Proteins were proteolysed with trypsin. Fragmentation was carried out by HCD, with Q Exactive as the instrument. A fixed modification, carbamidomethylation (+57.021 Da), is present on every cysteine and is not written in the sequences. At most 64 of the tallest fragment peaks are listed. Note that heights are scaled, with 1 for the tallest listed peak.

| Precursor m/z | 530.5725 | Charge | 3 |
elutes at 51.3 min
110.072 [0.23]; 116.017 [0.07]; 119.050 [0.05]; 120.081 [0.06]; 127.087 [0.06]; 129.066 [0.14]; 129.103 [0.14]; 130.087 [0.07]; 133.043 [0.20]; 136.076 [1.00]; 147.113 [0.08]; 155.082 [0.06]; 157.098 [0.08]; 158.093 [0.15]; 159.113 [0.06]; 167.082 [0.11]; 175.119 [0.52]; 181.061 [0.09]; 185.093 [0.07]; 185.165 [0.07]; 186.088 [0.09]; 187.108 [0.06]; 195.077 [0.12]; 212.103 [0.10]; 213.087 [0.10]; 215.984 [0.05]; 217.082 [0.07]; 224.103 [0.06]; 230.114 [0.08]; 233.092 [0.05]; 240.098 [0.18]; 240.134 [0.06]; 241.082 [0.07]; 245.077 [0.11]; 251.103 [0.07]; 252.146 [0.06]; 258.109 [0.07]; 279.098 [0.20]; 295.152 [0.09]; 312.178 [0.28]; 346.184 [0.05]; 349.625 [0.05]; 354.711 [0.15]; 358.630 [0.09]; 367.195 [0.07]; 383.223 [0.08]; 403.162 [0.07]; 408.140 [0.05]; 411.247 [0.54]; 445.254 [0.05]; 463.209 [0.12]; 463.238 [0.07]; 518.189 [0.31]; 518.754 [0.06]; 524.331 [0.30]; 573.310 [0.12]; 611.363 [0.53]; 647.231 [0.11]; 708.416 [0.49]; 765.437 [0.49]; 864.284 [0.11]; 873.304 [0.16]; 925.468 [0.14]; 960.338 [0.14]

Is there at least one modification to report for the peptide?
None.

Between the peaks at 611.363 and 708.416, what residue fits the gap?
Delta = 97.053; match: proline (P) (residue mass 97.053).

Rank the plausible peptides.
QEYDECGPSIVHR, probability 0.99

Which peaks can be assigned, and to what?
175.12: y1
312.18: y2
411.25: y3
524.33: y4
611.36: y5
708.42: y6
354.71: y6++
765.44: y7
383.22: y7++
925.47: y8
463.24: y8++
258.11: b2
158.09: y1-NH3
295.15: y2-NH3
518.75: y9-H2O++
240.10: b2-H2O
241.08: b2-NH3
403.16: b3-H2O
518.19: b4-H2O
647.23: b5-H2O
864.28: b7-H2O
230.11: a2
127.09: int. GP-CO
155.08: int. GP
157.10: int. PS-CO
167.08: int. PS-H2O
185.09: int. PS
217.08: int. DE-CO
245.08: int. DE
251.10: int. YD-CO
279.10: int. YD
408.14: int. EYD
110.07: H immonium
133.04: C(cam) immonium
136.08: Y immonium

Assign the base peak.
The annotation at m/z 136.076 is Y immonium, which stands for the immonium ion of tyrosine.

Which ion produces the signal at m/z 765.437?
What appears at m/z 765.437 is y7, namely the last 7 residues (GPSIVHR), charge 1+.